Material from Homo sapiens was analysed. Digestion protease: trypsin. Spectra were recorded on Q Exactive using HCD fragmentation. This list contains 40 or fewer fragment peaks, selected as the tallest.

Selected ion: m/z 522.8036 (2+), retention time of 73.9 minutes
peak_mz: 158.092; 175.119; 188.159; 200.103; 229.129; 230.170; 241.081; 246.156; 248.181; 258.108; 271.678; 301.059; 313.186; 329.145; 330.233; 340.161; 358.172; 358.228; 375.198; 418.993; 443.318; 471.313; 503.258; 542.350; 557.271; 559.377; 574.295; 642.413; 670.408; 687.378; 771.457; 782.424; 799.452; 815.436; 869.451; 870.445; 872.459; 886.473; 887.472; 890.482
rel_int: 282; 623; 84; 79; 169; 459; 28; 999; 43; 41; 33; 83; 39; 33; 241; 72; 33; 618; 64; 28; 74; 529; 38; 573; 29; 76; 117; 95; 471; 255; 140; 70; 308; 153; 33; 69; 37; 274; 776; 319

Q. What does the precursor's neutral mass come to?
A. 1043.593 Da, where the mass equals 2 times (m/z − 1.00728).

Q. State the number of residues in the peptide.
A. 7 residues in total.

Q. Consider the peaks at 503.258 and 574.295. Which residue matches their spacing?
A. Observed difference: 71.037. Matching residue: alanine (A). Residue mass: 71.037.

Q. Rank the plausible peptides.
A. {"[TMT6plex]-QLAQEAR": "99%"}

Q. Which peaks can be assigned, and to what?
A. y2 (246.156) | y1 (175.119) | b1 (358.228) | b3 (542.350) | b2 (471.313) | b4 (670.408) | whole tag (230.170) | b5 (799.452) | y1-NH3 (158.092) | y6 (687.378) | a1 (330.233) | y2-NH3 (229.129) | a5 (771.457) | y5 (574.295) | a4 (642.413) | int. AQ (200.103) | a2 (443.318) | b5-NH3 (782.424) | y3 (375.198) | int. QE (258.108) | int. LAQ (313.186) | y4 (503.258) | int. AQE (329.145) | y3-NH3 (358.172) | y5-NH3 (557.271)